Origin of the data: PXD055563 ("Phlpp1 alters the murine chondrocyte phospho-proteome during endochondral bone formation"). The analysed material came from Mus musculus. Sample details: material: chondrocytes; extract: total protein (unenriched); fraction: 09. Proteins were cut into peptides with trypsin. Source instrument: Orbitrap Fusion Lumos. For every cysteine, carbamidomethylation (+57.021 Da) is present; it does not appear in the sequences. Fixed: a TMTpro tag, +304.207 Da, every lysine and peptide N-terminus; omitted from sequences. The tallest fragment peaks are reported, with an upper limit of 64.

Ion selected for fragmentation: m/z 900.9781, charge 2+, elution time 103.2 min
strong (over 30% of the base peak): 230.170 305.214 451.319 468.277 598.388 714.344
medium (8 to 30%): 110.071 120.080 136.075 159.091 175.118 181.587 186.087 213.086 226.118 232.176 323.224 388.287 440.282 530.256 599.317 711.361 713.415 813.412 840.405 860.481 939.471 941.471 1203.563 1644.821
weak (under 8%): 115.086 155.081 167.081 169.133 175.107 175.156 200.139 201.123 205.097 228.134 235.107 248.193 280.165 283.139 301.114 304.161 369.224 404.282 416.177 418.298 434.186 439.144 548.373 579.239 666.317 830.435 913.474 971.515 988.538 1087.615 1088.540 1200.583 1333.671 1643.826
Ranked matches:
1) YMDVQFDFK (prob. 0.99)
Monoisotopic mass: 1799.9413 Da | Precursor mass error: +0.2 ppm | Matched intensity: 59% | Backbone bonds with an ion: 8 of 8 | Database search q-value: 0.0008 | Residues whose order the peaks leave open: none
What each peak is: 714.344: b3, 468.277: b1, 451.319: y1, 305.214: whole tag, 598.388: y2, 120.080: immonium F, 941.471: b5, 440.282: a1, 136.075: immonium Y, 1203.563: b7, 813.412: b4, 860.481: y4, 713.415: y3, 599.317: b2, 228.134: VQ internal, 1087.615: y6, 988.538: y5, 971.515: y5-NH3, 1088.540: b6, 1333.671: y8, 913.474: a5, 200.139: VQ-CO internal